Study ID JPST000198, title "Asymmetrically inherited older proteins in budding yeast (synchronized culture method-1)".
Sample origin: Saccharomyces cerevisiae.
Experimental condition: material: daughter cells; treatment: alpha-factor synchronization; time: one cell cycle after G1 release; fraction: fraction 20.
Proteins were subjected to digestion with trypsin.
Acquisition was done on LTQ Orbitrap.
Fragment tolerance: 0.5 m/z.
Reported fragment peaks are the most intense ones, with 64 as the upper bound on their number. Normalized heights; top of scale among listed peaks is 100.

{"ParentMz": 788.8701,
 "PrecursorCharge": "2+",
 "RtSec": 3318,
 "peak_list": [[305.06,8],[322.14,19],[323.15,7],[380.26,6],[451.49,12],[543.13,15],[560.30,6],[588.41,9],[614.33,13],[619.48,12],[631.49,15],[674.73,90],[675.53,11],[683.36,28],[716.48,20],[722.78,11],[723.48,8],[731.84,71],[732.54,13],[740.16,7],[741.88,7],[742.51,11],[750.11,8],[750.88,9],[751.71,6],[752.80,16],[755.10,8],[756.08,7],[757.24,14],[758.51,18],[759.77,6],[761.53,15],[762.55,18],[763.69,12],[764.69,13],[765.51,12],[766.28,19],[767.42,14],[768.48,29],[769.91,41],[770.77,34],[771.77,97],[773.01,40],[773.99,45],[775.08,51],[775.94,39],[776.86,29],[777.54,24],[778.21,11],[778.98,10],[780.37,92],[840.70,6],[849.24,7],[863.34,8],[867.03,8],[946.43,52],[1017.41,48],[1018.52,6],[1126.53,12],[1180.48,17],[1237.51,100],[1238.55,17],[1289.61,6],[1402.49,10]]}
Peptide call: NPQGYAC(cam)PTHYLR [0.99]
Calculated monoisotopic mass: 1575.7252 Da
Protein's organism: Saccharomyces cerevisiae
Order not fixed by the main ion series: C7-T9
Fragment matches:
322.14: b3-H2O
380.26: b4-NH3
543.13: b5-NH3
560.30: b5
588.41: y4
614.33: b6-NH3
619.48: y10++
683.36: y11++
731.84: y12++
946.43: y7
1017.41: y8
1018.52: y8 M+1
1126.53: b10
1180.48: y9
1237.51: y10
1238.55: y10 M+1
1289.61: b11
1402.49: b12